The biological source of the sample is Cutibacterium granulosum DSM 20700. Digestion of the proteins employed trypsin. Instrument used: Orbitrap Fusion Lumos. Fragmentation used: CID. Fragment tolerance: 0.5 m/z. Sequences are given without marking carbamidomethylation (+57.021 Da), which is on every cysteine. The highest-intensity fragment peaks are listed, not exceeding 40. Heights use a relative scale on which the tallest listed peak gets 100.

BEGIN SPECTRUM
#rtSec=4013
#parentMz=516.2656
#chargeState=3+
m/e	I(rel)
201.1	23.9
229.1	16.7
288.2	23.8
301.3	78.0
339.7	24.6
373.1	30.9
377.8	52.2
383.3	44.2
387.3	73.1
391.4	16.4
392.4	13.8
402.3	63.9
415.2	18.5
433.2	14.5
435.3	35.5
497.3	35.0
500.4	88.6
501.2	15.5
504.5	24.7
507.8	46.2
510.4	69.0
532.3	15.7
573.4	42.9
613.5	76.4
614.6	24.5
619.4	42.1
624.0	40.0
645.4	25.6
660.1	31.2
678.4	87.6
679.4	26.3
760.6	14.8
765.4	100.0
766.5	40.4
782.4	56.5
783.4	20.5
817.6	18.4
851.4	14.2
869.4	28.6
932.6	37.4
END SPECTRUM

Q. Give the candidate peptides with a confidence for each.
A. DLKDFYSYLTGPK [very high, 99%]

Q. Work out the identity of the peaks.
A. y3 at 301.3; y4 at 402.3; y6 at 678.4; y6 2+ at 339.7; y7 at 765.4; y7 2+ at 383.3; y11 2+ at 660.1; b2 at 229.1; b5 at 619.4; b6 at 782.4; b7 at 869.4; b7 2+ at 435.3; b9 2+ at 573.4; b10 2+ at 624.0; b7-H2O at 851.4; a2 at 201.1; prec-H2O 3+ at 510.4; y6 isotope at 679.4; y7 isotope at 766.5; b6 isotope at 783.4

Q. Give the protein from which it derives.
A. Thioester domain-containing protein (L860_08350, A0A9X5LSJ6), residues 219 to 231; the same sequence is also encoded elsewhere (other genes: 1).